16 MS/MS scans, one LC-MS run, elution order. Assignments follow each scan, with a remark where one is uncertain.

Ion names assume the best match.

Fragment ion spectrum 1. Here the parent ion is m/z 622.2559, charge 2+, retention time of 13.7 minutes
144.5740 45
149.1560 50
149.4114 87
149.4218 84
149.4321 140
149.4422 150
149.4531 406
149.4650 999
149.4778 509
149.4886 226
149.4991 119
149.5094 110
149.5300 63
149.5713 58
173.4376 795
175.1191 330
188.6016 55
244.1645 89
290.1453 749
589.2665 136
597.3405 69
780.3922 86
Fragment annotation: no ion series assigned
Peptide matches: not identified

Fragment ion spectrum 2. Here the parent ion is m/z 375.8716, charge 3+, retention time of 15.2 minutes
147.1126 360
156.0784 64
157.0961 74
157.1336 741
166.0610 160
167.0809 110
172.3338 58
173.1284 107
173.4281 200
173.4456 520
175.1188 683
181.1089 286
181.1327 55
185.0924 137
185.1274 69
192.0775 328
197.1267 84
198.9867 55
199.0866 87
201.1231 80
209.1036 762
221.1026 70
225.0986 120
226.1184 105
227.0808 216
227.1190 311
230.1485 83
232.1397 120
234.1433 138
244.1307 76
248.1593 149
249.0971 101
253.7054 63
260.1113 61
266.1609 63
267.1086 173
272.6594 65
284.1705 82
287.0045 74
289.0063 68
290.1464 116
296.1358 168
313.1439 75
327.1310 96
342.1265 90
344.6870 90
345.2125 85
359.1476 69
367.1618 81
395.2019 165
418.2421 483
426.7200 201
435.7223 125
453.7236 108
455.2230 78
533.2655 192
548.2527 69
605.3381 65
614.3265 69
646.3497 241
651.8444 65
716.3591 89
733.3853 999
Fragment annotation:
175.1188,y1 +R
290.1464,y2 +D
418.2421,y3 +K
533.2655,y4 +D
646.3497,y5 +I
733.3853,y6 +S
435.7223,y7²⁺ +H
185.1274,b2 +AI
716.3591,y6-NH3
426.7200,y7-H2O²⁺
157.1336,a2
296.1358,AHS internal
Peptide matches: {"AIAHSIDKDR": "99%"}
Mass error: -0.8 ppm
Matched intensity: 37%
Taxon: Clostridioides difficile
Residues whose order the peaks leave open: A1-I2

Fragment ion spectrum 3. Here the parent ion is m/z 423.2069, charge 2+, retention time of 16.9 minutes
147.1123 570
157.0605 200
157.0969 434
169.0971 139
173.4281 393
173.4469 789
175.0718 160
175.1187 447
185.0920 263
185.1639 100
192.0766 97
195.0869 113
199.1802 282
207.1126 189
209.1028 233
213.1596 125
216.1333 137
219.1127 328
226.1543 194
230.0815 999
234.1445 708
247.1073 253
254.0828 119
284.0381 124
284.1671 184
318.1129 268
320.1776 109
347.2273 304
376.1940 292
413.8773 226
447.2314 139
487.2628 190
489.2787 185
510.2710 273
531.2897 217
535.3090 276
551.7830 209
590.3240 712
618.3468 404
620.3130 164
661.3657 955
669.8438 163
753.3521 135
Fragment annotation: no ion series assigned
Peptide matches: unidentified

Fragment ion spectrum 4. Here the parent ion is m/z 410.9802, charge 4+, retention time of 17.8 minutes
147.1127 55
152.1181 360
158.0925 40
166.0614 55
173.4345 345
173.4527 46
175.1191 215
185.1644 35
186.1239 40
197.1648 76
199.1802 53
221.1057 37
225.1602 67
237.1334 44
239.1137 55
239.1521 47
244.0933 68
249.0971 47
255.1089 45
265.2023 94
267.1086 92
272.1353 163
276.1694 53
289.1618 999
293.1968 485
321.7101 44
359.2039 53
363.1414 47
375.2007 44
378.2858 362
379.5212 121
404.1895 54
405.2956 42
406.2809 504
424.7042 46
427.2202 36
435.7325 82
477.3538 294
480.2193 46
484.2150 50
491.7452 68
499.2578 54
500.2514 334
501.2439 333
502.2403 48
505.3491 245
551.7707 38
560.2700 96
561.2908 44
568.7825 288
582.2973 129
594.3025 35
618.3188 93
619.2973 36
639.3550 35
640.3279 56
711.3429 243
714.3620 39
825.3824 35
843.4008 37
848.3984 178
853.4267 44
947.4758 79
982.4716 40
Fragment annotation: no ion series assigned
Peptide matches: not identified

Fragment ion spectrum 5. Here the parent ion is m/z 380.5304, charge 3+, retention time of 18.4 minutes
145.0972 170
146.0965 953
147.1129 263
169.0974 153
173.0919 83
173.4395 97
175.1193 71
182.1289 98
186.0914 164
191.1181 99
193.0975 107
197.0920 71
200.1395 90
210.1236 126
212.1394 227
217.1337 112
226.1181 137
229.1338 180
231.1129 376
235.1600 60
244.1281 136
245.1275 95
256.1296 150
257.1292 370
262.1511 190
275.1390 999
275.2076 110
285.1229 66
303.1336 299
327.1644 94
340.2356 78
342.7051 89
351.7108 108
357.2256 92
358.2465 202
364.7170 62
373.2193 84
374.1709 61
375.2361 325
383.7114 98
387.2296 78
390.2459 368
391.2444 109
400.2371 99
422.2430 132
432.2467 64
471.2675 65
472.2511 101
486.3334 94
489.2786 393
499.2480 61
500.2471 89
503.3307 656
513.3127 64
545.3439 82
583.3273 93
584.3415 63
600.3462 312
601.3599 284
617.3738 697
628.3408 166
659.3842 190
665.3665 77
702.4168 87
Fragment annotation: no ion series assigned
Peptide matches: no reliable match

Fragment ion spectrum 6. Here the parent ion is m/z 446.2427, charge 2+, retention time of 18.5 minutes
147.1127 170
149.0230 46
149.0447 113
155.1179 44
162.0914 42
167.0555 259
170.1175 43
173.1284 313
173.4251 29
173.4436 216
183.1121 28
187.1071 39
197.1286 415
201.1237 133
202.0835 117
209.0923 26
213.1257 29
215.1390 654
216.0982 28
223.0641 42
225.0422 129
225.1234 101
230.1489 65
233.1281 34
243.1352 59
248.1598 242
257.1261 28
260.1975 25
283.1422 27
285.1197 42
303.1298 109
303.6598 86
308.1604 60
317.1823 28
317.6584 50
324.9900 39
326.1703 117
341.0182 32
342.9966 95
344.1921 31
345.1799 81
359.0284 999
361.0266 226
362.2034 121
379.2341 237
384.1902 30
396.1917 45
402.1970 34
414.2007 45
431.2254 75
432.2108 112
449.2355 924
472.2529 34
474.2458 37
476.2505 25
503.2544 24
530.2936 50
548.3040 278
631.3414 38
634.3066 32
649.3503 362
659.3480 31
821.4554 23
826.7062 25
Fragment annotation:
147.1127,y1 +K
248.1598,y2 +T
362.2034,y3 +N
449.2355,y4 +S
225.1234,y4²⁺
548.3040,y5 +V
649.3503,y6 +T
243.1352,b2 +EL
230.1489,y2-H2O
344.1921,y3-H2O
345.1799,y3-NH3
431.2254,y4-H2O
432.2108,y4-NH3
530.2936,y5-H2O
631.3414,y6-H2O
326.1703,b3-H2O
215.1390,a2
173.1284,TV-CO internal
183.1121,TV-H2O internal
187.1071,VS internal
201.1237,TV internal
202.0835,SN internal
216.0982,NT internal
285.1197,SNT-H2O internal
303.1298,SNT internal
402.1970,TVSN internal
Peptide matches: {"ELTVSNTK": "98%"}
Mass error: -0.1 ppm
Matched intensity: 54%
Taxon: Clostridioides difficile
Residues whose order the peaks leave open: E1-L2

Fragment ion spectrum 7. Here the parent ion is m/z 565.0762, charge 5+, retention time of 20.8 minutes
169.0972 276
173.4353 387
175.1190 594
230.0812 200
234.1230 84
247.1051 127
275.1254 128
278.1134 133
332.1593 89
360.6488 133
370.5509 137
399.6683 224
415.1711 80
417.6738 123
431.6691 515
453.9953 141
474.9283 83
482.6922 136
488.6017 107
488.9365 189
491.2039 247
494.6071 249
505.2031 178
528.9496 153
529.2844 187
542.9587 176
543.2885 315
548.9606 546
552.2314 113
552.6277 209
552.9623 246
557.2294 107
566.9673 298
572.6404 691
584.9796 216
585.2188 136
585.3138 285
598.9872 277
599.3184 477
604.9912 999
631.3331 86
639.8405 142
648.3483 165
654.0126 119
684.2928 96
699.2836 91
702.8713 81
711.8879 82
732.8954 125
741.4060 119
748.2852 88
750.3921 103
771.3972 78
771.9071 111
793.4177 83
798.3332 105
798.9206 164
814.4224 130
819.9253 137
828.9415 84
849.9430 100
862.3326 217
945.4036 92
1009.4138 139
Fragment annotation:
175.1190,y1 +R
370.5509,y10³⁺
741.4060,y14²⁺
494.6071,y14³⁺
548.9606,y15³⁺ +Y
572.6404,y16³⁺ +A
604.9912,y17³⁺ +P
654.0126,y18³⁺ +F
585.2188,b4
748.2852,b5 +Y
862.3326,b6 +N
431.6691,b6²⁺
505.2031,b7²⁺ +F
639.8405,y12-NH3²⁺
732.8954,y14-NH3²⁺
814.4224,y15-NH3²⁺
849.9430,y16-NH3²⁺
684.2928,b5-CH4SO
798.3332,b6-CH4SO
945.4036,b7-CH4SO
557.2294,a4
169.0972,PA internal
275.1254,HH internal
278.1134,YN internal
332.1593,PAY internal
415.1711,HYN internal
552.2314,HHYN internal
Peptide matches: {"YM(ox)HHYNFPAYSVGEARPSRGPGRR": "90%"}
Mass error: +1.1 ppm
Matched intensity: 50%
Taxon: Clostridioides difficile
Residues whose order the peaks leave open: Y1-H4, S11-E14, A15-R23

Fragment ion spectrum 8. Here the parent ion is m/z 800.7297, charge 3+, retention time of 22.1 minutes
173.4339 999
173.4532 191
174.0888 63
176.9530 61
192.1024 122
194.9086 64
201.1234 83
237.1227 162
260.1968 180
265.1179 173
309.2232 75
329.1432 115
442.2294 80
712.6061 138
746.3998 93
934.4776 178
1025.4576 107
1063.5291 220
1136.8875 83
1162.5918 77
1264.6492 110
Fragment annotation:
260.1968,y2 +LK
746.3998,y6
934.4776,y8 +ST
1063.5291,y9 +E
1162.5918,y10 +V
265.1179,b2 +YT
237.1227,a2
Peptide matches: {"YTDASGKATELTVESTNEKDLK": "90%"}
Mass error: -1.3 ppm
Matched intensity: 32%
Taxon: Clostridioides difficile
Residues whose order the peaks leave open: Y1-T2, D3-T12, S15-T16, N17-D20, L21-K22

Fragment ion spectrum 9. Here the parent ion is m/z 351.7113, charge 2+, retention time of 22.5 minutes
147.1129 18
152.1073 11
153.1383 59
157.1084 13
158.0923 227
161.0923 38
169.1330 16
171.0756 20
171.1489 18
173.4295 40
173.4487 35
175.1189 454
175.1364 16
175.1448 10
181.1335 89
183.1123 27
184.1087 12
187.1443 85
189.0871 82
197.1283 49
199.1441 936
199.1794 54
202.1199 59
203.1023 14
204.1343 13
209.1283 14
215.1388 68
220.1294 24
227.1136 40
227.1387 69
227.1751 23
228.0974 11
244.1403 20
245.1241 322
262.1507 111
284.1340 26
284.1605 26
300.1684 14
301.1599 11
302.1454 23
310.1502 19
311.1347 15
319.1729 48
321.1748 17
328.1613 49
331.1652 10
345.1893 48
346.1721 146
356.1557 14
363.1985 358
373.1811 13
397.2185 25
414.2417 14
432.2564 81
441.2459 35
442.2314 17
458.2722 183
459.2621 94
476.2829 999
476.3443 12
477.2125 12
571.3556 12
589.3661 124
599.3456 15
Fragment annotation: no ion series assigned
Peptide matches: unknown

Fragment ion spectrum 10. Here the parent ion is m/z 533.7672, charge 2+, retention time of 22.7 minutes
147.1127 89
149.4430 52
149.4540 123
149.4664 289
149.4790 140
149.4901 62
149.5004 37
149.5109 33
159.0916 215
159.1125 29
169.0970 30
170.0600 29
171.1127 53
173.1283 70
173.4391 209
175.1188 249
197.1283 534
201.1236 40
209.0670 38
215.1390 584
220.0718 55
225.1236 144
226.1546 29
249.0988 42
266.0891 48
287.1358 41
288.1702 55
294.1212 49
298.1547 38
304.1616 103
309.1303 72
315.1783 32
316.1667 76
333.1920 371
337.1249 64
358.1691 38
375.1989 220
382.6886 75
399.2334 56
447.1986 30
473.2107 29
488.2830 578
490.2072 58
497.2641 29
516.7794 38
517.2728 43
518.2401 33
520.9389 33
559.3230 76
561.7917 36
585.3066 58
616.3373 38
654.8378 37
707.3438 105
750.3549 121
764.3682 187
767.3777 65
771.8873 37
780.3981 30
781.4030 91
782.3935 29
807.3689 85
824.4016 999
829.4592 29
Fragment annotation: no ion series assigned
Peptide matches: not identified

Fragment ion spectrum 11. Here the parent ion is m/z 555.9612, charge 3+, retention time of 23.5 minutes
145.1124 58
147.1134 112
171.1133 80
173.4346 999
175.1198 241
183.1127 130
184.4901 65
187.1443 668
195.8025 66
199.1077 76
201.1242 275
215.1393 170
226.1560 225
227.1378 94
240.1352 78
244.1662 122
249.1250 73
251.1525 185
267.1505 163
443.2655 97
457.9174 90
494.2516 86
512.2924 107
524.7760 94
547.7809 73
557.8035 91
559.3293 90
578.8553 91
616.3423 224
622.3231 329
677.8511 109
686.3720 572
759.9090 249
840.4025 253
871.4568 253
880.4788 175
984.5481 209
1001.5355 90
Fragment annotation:
175.1198,y1 +R
616.3423,y5
443.2655,y7²⁺ +RL
557.8035,y9²⁺ +ND
622.3231,y10²⁺ +E
686.3720,y11²⁺ +K
457.9174,y11³⁺
759.9090,y12²⁺ +F
677.8511,y11-NH3²⁺
267.1505,a2
Peptide matches: {"FFKENDRLLEAQR": "99%"}
Mass error: -1.0 ppm
Matched intensity: 30%
Taxon: Clostridioides difficile
Residues whose order the peaks leave open: N5-D6, R7-L8, L9-Q12

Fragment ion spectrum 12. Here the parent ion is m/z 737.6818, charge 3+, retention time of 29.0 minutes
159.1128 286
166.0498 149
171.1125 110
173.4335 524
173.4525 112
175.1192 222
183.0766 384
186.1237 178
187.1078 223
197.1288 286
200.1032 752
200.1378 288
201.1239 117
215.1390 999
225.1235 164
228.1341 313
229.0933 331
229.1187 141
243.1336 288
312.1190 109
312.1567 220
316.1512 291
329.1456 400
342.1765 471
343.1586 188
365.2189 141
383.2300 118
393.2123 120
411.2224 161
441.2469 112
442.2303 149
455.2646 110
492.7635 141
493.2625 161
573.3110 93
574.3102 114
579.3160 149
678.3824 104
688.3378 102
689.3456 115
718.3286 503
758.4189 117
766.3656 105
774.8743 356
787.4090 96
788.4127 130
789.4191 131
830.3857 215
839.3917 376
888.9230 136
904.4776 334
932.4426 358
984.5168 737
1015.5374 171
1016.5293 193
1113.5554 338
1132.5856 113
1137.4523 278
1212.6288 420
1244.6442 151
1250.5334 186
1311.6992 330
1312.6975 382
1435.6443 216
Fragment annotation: no ion series assigned
Peptide matches: none found

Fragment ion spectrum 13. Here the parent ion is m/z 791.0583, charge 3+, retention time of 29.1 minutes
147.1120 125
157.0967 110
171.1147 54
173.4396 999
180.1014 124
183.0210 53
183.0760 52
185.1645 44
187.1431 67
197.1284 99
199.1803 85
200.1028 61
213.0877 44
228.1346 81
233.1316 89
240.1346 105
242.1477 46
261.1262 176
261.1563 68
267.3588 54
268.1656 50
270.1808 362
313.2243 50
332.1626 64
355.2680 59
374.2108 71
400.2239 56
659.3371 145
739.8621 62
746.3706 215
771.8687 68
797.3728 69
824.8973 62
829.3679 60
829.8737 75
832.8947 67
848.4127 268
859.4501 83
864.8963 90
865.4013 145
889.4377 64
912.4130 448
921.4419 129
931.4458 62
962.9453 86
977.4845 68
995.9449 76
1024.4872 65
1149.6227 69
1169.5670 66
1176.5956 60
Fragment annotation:
147.1120,y1 +K
912.4130,y8
1169.5670,y10 +EK
771.8687,y14²⁺
829.3679,y15²⁺ +D
864.8963,y16²⁺ +A
921.4419,y17²⁺ +L
157.0967,b2 +GV
270.1808,b3 +L
848.4127,y8-CH4SO
1176.5956,y11-CH4SO
739.8621,y14-CH4SO²⁺
797.3728,y15-CH4SO²⁺
832.8947,y16-CH4SO²⁺
889.4377,y17-CH4SO²⁺
332.1626,M(ox)LA internal
374.2108,LLM(ox) internal
829.8737,y15²⁺+i
865.4013,y16²⁺+i
Peptide matches: {"GVLLM(ox)LADSTNAEKPGFTM(ox)SEK": "90%"}
Mass error: +3.5 ppm
Matched intensity: 41%
Taxon: Clostridioides difficile
Residues whose order the peaks leave open: G1-V2, L4-M5, S9-A12, E13-K14, P15-E21

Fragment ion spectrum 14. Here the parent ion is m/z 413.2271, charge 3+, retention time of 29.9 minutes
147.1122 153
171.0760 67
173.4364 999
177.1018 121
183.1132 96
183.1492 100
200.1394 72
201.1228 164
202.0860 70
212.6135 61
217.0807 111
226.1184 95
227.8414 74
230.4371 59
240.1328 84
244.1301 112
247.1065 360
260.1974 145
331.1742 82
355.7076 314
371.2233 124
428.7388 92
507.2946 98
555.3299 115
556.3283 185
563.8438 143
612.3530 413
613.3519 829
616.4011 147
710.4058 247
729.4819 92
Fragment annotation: no ion series assigned
Peptide matches: unidentified

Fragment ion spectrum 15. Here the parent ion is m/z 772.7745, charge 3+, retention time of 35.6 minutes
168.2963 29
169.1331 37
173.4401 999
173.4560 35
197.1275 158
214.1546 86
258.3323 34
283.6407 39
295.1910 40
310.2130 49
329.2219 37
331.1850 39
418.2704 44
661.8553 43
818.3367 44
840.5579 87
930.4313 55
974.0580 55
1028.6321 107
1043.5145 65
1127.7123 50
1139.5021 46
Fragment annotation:
418.2704,y4
840.5579,y8
1028.6321,y10 +ST
1127.7123,y11 +V
930.4313,b8-H2O
1043.5145,b9-H2O
214.1546,a2
310.2130,PVL internal
Peptide matches: {"QLEDGYELIKVSTPVLLTAVK": "60%"}

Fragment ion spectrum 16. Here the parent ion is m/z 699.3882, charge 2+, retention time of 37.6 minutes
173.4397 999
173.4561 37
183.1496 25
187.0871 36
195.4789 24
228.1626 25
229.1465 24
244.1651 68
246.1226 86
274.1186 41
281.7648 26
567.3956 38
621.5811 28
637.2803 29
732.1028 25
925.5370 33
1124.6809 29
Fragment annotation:
244.1651,y2 +PK
567.3956,y5 +PIL
274.1186,b2 +SW
246.1226,a2
Peptide matches: {"SWSLEDLPILPK": "70%"}

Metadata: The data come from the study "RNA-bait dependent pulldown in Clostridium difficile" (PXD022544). Species: Clostridioides difficile 630. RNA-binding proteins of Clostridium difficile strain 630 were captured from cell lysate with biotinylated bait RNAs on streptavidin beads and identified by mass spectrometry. The sample: strain: 630; material: cell lysate; extract: RNA-bait pull-down eluate (streptavidin beads). The digesting enzyme was trypsin. For these measurements the instrument was Orbitrap Fusion and fragmentation was done by HCD.